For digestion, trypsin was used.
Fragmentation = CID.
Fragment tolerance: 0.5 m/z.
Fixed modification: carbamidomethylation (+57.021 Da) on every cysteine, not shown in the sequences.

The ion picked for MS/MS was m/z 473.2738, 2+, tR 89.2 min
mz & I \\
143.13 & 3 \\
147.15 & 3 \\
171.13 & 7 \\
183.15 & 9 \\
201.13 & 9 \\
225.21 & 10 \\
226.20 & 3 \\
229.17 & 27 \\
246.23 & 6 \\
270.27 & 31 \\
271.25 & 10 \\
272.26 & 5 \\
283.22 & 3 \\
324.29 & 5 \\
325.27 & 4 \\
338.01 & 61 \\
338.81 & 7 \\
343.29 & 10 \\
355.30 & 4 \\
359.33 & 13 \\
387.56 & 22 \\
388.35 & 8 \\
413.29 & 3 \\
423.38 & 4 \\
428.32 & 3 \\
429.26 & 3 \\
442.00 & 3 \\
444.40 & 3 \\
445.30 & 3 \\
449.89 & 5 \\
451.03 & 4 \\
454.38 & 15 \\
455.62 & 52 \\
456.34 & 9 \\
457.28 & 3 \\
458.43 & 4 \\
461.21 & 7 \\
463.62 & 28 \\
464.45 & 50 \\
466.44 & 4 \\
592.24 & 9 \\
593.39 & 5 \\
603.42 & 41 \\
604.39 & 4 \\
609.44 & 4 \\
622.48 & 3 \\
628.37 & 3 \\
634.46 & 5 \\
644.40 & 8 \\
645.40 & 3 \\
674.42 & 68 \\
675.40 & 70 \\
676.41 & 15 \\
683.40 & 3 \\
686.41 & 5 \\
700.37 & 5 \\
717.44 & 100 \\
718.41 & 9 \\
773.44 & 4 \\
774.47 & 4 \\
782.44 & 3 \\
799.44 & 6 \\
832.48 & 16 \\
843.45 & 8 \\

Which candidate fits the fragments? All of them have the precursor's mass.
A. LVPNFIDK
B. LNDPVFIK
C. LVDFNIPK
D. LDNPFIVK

Answer: D, LDNPFIVK.

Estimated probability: 99%
Assignments: 147.15 y1, 246.23 y2, 359.33 y3, 603.42 y5, 717.44 y6, 832.48 y7, 229.17 b2, 343.29 b3, 700.37 b6, 799.44 b7, 683.40 b6-NH3, 782.44 b7-NH3, 201.13 a2, 464.45 prec-H2O^2, 604.39 y5 iso1, 718.41 y6 iso1